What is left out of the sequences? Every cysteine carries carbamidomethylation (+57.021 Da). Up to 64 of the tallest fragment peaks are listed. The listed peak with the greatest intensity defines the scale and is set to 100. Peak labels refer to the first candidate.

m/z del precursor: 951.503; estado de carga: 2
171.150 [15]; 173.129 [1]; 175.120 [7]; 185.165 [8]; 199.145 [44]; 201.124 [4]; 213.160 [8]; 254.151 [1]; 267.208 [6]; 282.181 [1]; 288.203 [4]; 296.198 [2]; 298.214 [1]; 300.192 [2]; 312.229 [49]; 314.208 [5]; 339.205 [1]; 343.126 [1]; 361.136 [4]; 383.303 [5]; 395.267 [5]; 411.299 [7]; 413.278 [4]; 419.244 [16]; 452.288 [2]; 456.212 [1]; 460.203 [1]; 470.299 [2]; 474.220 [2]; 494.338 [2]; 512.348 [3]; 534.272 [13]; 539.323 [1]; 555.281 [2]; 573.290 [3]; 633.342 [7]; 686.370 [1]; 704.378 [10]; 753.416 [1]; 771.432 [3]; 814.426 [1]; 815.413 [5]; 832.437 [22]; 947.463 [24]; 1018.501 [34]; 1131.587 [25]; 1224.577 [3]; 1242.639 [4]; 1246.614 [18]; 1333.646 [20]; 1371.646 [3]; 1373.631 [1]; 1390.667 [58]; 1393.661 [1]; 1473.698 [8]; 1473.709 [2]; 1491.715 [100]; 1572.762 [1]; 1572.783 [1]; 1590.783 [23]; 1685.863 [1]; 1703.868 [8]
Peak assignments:
175.120  y1
288.203  y2
419.244  y3
534.272  y4
633.342  y5
704.378  y6
832.437  y7
947.463  y8
1018.501  y9
1131.587  y10
1246.614  y11
1333.646  y12
1390.667  y13
1491.715  y14
1590.783  y15
1703.868  y16
199.145  b2
312.229  b3
411.299  b4
512.348  b5
771.432  b8
686.370  y6-H2O
814.426  y7-H2O
815.413  y7-NH3
1373.631  y13-NH3
1473.698  y14-H2O
1572.762  y15-H2O
1685.863  y16-H2O
494.338  b5-H2O
753.416  b8-H2O
171.150  a2
383.303  a4
173.129  internal VT-CO
185.165  internal VL-CO
201.124  internal VT
213.160  internal VL
296.198  internal LVT-H2O
314.208  internal LVT
361.136  internal TGSD
413.278  internal VLVT
Potential peptides:
  VVLVTGSDLADQAVDMLR (almost certain, 99%)
Share of listed intensity explained: 92% | Bonds covered: 16 of 17 | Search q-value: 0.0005 | Organism: Enterobacter cloacae

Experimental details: Material from Enterobacter cloacae was analysed. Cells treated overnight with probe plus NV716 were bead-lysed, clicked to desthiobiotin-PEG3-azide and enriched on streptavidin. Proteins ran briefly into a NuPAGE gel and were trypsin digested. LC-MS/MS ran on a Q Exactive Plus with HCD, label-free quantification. Recorded for this sample: strain: ATCC 23355; material: cell lysate; extract: streptavidin enrichment of click-labelled proteins. The peptides come from proteins digested with trypsin. The data come from Q Exactive Plus. Peaks come from MaxQuant's processed lists, in which most multiply charged fragments are given as 1+.